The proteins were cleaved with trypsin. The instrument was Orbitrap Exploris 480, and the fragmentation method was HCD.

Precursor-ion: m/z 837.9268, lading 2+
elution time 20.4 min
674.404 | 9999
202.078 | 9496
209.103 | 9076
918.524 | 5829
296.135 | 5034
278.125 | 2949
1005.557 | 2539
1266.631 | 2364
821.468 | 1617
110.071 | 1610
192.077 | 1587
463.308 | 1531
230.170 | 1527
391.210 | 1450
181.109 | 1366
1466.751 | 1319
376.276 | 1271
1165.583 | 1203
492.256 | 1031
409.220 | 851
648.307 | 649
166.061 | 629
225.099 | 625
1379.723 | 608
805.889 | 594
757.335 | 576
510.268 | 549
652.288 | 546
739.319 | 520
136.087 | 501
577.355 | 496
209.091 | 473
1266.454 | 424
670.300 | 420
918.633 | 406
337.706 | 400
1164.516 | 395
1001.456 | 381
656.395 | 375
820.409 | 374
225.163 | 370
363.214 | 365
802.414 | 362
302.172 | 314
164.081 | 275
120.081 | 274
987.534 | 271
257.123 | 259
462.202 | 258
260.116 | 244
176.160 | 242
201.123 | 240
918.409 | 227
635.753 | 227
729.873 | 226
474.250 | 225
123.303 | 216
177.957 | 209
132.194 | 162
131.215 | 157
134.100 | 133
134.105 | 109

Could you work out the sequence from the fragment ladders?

Precursor: m/z 837.9268; charge: 2+; neutral mass: 1673.839 Da.

Reading the y ions from the C-terminus, with water plus a proton (19.018) as the start:
y1 376.276: +357.258 = K(+229.16)
y2 463.308: +87.032 = S
y3 577.355: +114.047 = N
y4 674.404: +97.049 = P
y5 821.468: +147.064 = F
y6 918.524: +97.056 = P
y7 1005.557: +87.033 = S
y8 1165.583: +160.026 = C(+57.02)
y9 1266.631: +101.048 = T
y10 1379.723: +113.092 = L/I
y11 1466.751: +87.028 = S
From the end of the y ladder to the whole peptide (MH+): 208.10 = tentatively A + H, order unknown

In the b series, reading runs from the N-terminus and begins at a proton (1.007):
b2 209.103: +208.096 = tentatively A + H, order unknown
b3 296.135: +87.032 = S
b4 409.220: +113.085 = L/I
b5 510.268: +101.048 = T
b6 670.300: +160.032 = C(+57.02)
b7 757.335: +87.035 = S
b9 1001.456: +244.121 = tentatively F + P, or L/I + M, order unknown

These singly charged ions give only part of the sequence: {208.096}SLTC[+57.0215]SPFPNSK[+229.1629]. I and L are not distinguished.

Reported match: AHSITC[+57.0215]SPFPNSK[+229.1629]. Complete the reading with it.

208.096 Da is AH, whose residues add up to 208.096.
Calculated mass 1673.840 Da; observed 1673.839 Da.

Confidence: 0.99
Fragment assignments: 674.404 (y4); 209.103 (b2); 918.524 (y6); 296.135 (b3); 278.125 (b3-H2O); 1005.557 (y7); 1266.631 (y9); 821.468 (y5); 110.071 (imm H); 463.308 (y2); 230.170 (intact tag); 391.210 (b4-H2O); 181.109 (a2); 1466.751 (y11); 376.276 (y1); 1165.583 (y8); 492.256 (b5-H2O); 409.220 (b4); 225.099 (HS internal); 1379.723 (y10); 757.335 (b7); 510.268 (b5); 652.288 (b6-H2O); 739.319 (b7-H2O); 577.355 (y3); 670.300 (b6); 1001.456 (b9); 656.395 (y4-H2O); 802.414 (y12 2+); 302.172 (SIT internal); 120.081 (imm F); 462.202 (SITC[+57.0215] internal); 201.123 (SI internal)